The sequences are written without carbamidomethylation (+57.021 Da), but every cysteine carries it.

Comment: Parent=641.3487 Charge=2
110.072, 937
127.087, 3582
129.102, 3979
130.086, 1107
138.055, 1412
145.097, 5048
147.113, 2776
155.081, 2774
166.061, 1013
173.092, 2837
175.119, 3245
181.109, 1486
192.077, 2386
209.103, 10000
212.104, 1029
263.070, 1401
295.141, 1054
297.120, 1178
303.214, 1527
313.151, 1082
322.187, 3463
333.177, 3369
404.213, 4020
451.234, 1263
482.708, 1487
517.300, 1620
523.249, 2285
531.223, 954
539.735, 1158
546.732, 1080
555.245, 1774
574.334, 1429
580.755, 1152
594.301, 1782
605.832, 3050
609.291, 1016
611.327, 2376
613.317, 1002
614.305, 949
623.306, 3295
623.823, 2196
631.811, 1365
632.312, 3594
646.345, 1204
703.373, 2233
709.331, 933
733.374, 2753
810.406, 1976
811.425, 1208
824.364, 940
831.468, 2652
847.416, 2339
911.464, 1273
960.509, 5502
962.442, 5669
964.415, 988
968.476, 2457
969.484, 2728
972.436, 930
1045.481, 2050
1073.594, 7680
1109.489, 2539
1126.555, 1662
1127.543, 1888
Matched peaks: 209.103 is b2; 1073.594 is y9; 960.509 is y8; 322.187 is b3; 175.119 is y1; 605.832 is y10 2+; 831.468 is y7; 703.373 is y6; 181.109 is a2; 574.334 is y5; 451.234 is b4; 110.072 is imm. H
Proposed sequence: AHLEKESIAQR
Probability correct: 99%
Modifications: none | Calculated monoisotopic mass: 1280.6837 Da | Share of listed intensity explained: 29% | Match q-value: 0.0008 | Protein: Dolichyl-phosphate beta-glucosyltransferase (Alg5, Q9DB25) | Residues: 198-208 | Neutral mass: 1280.683 Da | Order taken from the database: S7-Q10
Probable co-eluting peptide: TAM(ox)DNSEIAGEK (2+, m/z 641.29): 147.113 is y1; 173.092 is b2; 333.177 is y3; 404.213 is y4; 517.300 is y5; 646.345 is y6; 733.374 is y7; 847.416 is y8; 962.442 is y9

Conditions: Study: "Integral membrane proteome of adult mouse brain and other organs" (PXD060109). The specimen is from Mus musculus. Experimental condition: genotype: wild type; material: intestine; extract: integral membrane fraction (carbonate-extracted); time: adult. Protein cleavage by trypsin.